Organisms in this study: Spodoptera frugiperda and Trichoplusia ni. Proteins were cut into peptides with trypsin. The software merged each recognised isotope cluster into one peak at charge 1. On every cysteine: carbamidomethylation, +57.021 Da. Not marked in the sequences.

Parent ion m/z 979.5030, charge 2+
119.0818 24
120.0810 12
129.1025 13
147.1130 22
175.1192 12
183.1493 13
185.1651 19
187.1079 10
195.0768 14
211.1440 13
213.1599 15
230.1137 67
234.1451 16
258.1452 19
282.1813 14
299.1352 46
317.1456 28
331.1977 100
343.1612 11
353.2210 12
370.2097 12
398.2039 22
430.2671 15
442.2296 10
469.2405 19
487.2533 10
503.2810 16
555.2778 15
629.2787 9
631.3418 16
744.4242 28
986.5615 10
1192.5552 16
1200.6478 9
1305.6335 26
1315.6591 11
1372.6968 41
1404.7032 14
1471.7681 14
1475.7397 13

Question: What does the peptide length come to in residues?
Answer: Residue count: 18.

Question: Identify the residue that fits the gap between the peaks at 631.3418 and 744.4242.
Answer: The gap amounts to 113.0824; the matching residue is leucine or isoleucine (L/I) at residue mass 113.0841.

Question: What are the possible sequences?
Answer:
* TQSVAVGDVDEILQQLDK (99%)

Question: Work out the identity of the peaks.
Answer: 129.1025 y(1)-H2O | 147.1130 y(1) | 187.1079 SV internal | 230.1137 b(2) | 258.1452 SVA internal | 299.1352 b(3)-H2O | 317.1456 b(3) | 343.1612 AVGD internal | 370.2097 LQQ internal | 398.2039 b(4)-H2O | 469.2405 b(5)-H2O | 487.2533 b(5) | 503.2810 y(4) | 631.3418 y(5) | 744.4242 y(6) | 986.5615 y(8) | 1200.6478 y(10) | 1372.6968 y(12) | 1471.7681 y(13)

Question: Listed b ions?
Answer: b2, b3 and b5.

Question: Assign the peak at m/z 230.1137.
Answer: Peak m/z 230.1137 -> b(2): the first 2 residues (TQ), charge 1+.

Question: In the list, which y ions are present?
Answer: y1, y4, y5, y6, y8, y10, y12 and y13.

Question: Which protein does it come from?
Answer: Protein detached (LOC118277991, A0A9R0E073, Spodoptera frugiperda), residues 2802 to 2819; it is shared, with other genes numbering 1.